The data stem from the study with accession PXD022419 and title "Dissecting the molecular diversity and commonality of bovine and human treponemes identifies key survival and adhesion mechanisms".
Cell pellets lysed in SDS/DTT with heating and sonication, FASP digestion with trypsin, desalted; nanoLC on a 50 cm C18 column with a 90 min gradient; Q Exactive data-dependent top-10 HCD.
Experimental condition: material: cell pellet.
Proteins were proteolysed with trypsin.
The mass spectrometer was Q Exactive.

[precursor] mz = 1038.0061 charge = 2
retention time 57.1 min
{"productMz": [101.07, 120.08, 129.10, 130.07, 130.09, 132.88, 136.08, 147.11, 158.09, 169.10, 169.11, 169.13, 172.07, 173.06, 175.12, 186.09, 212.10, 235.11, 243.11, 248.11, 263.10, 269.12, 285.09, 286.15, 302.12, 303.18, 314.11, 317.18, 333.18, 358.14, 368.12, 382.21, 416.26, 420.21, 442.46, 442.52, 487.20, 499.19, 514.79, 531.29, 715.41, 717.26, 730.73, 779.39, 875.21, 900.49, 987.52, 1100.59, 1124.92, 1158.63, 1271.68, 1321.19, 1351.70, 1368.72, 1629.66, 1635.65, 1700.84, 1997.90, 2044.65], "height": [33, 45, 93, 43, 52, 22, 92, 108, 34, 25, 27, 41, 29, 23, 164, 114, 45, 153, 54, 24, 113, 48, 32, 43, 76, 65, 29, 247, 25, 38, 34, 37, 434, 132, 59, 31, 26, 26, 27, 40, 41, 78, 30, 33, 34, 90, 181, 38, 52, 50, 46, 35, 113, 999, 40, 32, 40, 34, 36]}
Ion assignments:
m/z 101.07: imm(Q)
m/z 136.08: imm(Y)
m/z 158.09: y1-NH3
m/z 172.07: NG internal
m/z 173.06: DG internal
m/z 175.12: y1
m/z 186.09: GQ internal
m/z 212.10: PN internal
m/z 243.11: GQG internal
m/z 269.12: PNG internal
m/z 286.15: y3-NH3
m/z 302.12: b2
m/z 303.18: y3
m/z 358.14: DGQG internal
m/z 382.21: PNGL internal
m/z 416.26: y4
m/z 487.20: b4
m/z 531.29: y5
m/z 715.41: y7
m/z 900.49: y9
m/z 987.52: y10
m/z 1271.68: y13
m/z 1351.70: y14-NH3
m/z 1368.72: y14
Sequence: WDGQGYPNGLSGQAIDLGAR
Certainty: 0.99
Molecular formula: C90H135N27O30
Calculated monoisotopic mass: 2073.9868 Da
Precursor error: +5.2 ppm
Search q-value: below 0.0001
Neutral mass: 2073.998 Da
Residues whose order the peaks leave open: W1-D2, G3-Q4, G5-Y6, N8-L10, G12-Q13, A14-I15, G18-A19